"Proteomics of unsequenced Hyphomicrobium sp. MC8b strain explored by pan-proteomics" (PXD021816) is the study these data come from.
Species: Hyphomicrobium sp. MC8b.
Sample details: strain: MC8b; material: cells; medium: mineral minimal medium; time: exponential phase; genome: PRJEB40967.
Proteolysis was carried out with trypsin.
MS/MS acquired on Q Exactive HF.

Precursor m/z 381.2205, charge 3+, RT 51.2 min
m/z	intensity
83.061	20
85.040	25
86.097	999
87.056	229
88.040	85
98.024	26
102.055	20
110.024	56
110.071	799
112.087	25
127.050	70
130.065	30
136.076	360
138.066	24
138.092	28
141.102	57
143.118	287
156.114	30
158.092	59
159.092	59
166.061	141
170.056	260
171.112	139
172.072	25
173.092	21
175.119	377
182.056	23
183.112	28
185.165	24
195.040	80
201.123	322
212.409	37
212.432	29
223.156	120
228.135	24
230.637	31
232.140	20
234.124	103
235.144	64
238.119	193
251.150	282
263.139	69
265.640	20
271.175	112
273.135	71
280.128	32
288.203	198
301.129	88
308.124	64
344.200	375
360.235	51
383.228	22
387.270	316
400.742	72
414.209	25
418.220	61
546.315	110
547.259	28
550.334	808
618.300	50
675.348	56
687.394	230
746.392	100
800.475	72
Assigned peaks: y1 +R 175.119; y2 +L 288.203; y3 +V 387.270; y4 +Y 550.334; y5 +H 687.394; y5 2+ 344.200; y6 +L 800.475; y6 2+ 400.742; b2 +NG 172.072; y1-NH3 158.092; y2-NH3 271.175; a1 87.056; int(GI-CO) 143.118; int(GI) 171.112; int(LH-CO) 223.156; int(GGI) 228.135; int(YV-CO) 235.144; int(LH) 251.150; int(YV) 263.139; int(HY-CO) 273.135; int(HY) 301.129; L/I immonium 86.097; H immonium 110.071; R-NH3 immonium 112.087; Y immonium 136.076
Leading candidate: NGGILHYVLR (confidence 99%)
Formula: C52H84N16O13 | Theoretical neutral mass: 1140.6404 Da | Matched intensity: 72% | Backbone bonds with an ion: 7 of 9